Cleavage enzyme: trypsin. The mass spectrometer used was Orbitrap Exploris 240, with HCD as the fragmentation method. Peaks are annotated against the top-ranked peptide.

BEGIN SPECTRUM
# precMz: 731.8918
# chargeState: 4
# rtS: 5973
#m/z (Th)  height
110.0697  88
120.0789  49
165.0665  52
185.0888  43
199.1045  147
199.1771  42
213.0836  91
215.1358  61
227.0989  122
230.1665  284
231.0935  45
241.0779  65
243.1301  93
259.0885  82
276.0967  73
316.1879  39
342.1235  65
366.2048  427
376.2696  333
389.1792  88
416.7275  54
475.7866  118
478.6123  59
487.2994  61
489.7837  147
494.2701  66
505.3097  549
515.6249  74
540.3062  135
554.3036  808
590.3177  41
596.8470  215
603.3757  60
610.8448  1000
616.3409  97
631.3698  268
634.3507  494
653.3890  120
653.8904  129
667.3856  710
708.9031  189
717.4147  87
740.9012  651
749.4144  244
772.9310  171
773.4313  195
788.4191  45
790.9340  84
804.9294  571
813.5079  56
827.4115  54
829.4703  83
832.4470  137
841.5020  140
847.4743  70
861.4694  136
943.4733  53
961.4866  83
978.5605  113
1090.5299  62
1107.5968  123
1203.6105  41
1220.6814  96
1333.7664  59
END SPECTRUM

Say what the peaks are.
110.0697 (immonium H) | 199.1045 (TP internal) | 213.0836 (ET-18 internal) | 215.1358 (EL-28 internal) | 227.0989 (PE internal) | 230.1665 (cleaved tag) | 231.0935 (ET internal) | 241.0779 (EE-18 internal) | 243.1301 (EL internal) | 259.0885 (EE internal) | 276.0967 (M(ox)Q internal) | 316.1879 (b3^2) | 366.2048 (y4^2) | 376.2696 (y1) | 389.1792 (IM(ox)Q internal) | 416.7275 (y5^2) | 487.2994 (y2-18) | 489.7837 (b6^2) | 494.2701 (b10^3) | 505.3097 (y2) | 554.3036 (b7^2) | 590.3177 (PLHEL internal) | 603.3757 (a3) | 610.8448 (b8^2) | 616.3409 (y3-18) | 631.3698 (b3) | 634.3507 (y3) | 667.3856 (b9^2) | 740.9012 (b10^2) | 804.9294 (b11^2) | 813.5079 (a5) | 832.4470 (y5) | 841.5020 (b5) | 861.4694 (b12^2) | 943.4733 (y6-18) | 961.4866 (y6) | 978.5605 (b6) | 1090.5299 (y7) | 1107.5968 (b7) | 1203.6105 (y8) | 1220.6814 (b8) | 1333.7664 (b9)

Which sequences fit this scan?
#1 IC(cam)K(tmt)PLHELIM(ox)QLLEETPEEK(tmt), 99%

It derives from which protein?
Platelet-activating factor acetylhydrolase IB subunit alpha2 (Pafah1b2, Q61206), residues 205 to 224.

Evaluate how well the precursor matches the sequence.
-14.5 ppm, based on a calculated m/z of 731.9024.

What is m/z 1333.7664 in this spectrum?
m/z 1333.7664 is due to b9, that is, the first 9 residues (ICKPLHELI), charge 1+.